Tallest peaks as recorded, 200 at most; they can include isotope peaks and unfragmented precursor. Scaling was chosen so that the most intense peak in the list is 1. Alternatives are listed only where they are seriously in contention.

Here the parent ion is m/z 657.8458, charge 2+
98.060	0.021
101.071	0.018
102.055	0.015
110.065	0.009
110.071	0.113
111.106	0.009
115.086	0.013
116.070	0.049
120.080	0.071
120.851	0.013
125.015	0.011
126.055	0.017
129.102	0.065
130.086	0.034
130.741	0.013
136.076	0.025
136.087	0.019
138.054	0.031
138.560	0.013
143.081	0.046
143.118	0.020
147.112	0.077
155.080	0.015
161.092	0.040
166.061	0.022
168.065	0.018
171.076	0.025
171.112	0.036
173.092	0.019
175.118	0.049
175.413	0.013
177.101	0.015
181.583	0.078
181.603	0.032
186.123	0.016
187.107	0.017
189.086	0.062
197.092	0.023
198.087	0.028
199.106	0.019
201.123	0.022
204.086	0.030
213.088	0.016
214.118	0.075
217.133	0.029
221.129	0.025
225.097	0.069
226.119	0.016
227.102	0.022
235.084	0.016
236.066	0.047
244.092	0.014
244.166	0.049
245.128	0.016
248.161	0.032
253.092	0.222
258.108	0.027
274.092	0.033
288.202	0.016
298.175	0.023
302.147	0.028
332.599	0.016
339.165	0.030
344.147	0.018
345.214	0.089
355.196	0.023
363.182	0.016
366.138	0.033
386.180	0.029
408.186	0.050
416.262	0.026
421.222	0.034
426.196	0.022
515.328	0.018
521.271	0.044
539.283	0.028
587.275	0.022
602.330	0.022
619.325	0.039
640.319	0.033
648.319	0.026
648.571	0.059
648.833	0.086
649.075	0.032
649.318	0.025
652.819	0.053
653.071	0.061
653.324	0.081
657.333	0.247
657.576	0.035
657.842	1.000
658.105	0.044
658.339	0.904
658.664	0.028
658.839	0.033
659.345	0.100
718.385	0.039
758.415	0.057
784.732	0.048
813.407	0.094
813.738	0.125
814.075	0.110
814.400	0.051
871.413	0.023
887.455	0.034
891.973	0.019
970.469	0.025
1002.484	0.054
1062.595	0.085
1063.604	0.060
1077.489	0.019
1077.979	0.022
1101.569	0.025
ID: DHPFGFVAVPTK
Est. probability: 0.99
Modifications: none
Elemental formula: C63H91N15O16
Monoisotopic mass: 1313.6768 Da
Precursor error: +0.2 ppm
Backbone bonds with an ion: 6 of 11
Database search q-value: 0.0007
Stretches of unproven order: D1-H2, P3-V7
Fragment matches: 110.07 immonium H, 120.08 immonium F, 129.10 y1-18, 130.09 y1-17, 147.11 y1, 225.10 a2, 235.08 b2-18, 248.16 y2, 253.09 b2, 298.18 int. VPT, 302.15 int. PFG, 345.21 y3, 515.33 y5, 619.33 int. PFGFVA, 648.83 precursor-18^2+, 657.84 precursor^2+, 658.34 precursor^2+ iso1, 658.84 precursor^2+ iso2, 871.41 b8, 970.47 b9, 1062.60 y10, 1063.60 y10 iso1

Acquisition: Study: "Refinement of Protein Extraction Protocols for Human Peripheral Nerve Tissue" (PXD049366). This one is from Homo sapiens. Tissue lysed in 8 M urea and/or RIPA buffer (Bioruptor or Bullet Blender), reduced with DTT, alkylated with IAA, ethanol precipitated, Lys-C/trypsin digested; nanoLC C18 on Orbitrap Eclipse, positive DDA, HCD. Conditions of this sample: material: sural nerve tissue, fresh frozen; extract: RIPA buffer then 8 M urea, Bullet Blender; dose: 10000 µg tissue. Proteins were proteolysed with trypsin. Instrument: Orbitrap Eclipse (fragmentation by HCD).